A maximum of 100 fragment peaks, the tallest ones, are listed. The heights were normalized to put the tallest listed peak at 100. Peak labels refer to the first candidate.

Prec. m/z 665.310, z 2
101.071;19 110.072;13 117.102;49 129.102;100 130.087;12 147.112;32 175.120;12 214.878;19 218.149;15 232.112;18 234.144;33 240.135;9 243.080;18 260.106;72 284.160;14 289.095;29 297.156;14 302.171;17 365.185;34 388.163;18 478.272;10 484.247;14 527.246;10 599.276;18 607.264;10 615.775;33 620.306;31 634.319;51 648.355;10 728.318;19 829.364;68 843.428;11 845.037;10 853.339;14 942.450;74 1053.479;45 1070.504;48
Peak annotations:
- Imm-Q, 101.071
- Imm-H, 110.072
- y1-H2O, 129.102
- y1-NH3, 130.087
- y1, 147.112
- y2, 218.149
- a2, 232.112
- b2, 260.106
- int. C[Carbamidomethyl]Q, 289.095
- b3, 388.163
- y4, 484.247
- y9-NH3++, 527.246
- y5, 599.276
- y10-NH3++, 607.264
- y10++, 615.775
- y6, 728.318
- y7, 829.364
- y8, 942.450
- y9-NH3, 1053.479
- y9, 1070.504
Possible identities: {"VC[Carbamidomethyl]QLTEDHEAK": "99%"}
Modifications: carbamidomethylation on C2
Explained intensity: 65%
Bond coverage: 9 of 10
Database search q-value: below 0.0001
Protein match: SPARC/Testican calcium-binding domain-containing protein (100120743, A0A7M7QVK5)
Position in protein: 85-95
Precursor neutral mass: 1328.605 Da

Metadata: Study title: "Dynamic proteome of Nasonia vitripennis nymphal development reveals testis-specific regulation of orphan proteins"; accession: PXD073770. Origin (species): Nasonia vitripennis. The proteins were cleaved with trypsin. MS/MS acquired on Q Exactive HF.